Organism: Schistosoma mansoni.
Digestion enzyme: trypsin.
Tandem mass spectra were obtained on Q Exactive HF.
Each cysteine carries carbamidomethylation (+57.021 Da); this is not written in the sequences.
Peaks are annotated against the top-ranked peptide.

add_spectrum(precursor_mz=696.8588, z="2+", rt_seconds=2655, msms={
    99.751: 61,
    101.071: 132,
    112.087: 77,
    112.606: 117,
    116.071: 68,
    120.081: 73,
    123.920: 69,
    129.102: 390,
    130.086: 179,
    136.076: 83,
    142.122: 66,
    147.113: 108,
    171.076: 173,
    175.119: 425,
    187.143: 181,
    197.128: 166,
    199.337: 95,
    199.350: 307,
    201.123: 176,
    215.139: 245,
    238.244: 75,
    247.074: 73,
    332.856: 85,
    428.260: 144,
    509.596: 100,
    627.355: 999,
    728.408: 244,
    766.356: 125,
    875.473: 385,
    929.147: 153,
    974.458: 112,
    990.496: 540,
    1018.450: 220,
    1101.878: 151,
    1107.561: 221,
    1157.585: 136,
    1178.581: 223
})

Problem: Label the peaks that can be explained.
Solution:
175.119 → y1
627.355 → y5
728.408 → y6
875.473 → y7
990.496 → y8
1178.581 → y10
215.139 → b2
766.356 → b7
197.128 → b2-H2O
187.143 → a2
101.071 → Imm-Q
112.087 → Imm-R-NH3
120.081 → Imm-F

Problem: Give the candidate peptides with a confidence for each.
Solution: LTSTDFTPIQNR (99%)

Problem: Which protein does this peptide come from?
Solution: Nuclear pore protein (G4VTQ5), residues 197 to 208.

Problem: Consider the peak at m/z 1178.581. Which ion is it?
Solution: m/z 1178.581 is identified as y10, representing the last 10 residues (STDFTPIQNR), charge 1+.

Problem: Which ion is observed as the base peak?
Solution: The annotation at m/z 627.355 is y5, which stands for the last 5 residues (PIQNR), charge 1+.